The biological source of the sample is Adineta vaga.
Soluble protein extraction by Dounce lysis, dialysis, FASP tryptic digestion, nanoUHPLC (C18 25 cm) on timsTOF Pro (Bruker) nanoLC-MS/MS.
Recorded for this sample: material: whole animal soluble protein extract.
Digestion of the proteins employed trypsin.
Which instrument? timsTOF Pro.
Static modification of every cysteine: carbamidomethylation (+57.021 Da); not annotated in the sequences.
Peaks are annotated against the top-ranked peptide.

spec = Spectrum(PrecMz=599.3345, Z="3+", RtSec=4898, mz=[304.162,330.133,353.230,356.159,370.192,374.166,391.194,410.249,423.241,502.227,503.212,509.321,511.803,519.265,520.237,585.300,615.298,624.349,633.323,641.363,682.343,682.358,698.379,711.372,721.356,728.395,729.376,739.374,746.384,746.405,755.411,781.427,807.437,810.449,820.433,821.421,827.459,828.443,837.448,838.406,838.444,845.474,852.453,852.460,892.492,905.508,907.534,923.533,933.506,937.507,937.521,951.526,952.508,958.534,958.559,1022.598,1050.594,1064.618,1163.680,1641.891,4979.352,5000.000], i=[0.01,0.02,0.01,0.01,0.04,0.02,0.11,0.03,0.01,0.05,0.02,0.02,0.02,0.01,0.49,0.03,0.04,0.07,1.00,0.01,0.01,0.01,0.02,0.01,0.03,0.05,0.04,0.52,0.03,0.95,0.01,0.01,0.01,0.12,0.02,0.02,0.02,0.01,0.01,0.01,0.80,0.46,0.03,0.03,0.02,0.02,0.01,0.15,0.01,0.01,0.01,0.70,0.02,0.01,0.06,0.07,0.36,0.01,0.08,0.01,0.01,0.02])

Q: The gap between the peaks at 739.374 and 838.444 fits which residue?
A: They sit 99.070 apart, and that matches valine (V) (residue mass 99.068).

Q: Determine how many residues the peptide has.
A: The peptide has 16 residues.

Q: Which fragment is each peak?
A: [(304.162, "y(2)"), (391.194, "y(3)"), (520.237, "y(4)"), (633.323, "y(5)"), (746.405, "y(6)"), (845.474, "y(7)"), (423.241, "y(7)++"), (958.559, "y(8)"), (410.249, "b(4)"), (509.321, "b(5)"), (624.349, "b(6)"), (739.374, "b(7)"), (370.192, "b(7)++"), (838.444, "b(8)"), (951.526, "b(9)"), (1050.594, "b(10)"), (1163.680, "b(11)"), (374.166, "y(3)-NH3"), (502.227, "y(4)-H2O"), (503.212, "y(4)-NH3"), (728.395, "y(6)-H2O"), (729.376, "y(6)-NH3"), (827.459, "y(7)-H2O"), (828.443, "y(7)-NH3"), (820.433, "b(8)-H2O"), (821.421, "b(8)-NH3"), (810.449, "a(8)"), (923.533, "a(9)"), (1022.598, "a(10)"), (330.133, "internal-VDD"), (353.230, "internal-PVR"), (682.358, "internal-PVRVDD")]

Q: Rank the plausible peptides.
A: GPVRVDDVLVLLESER
Estimated confidence: 0.99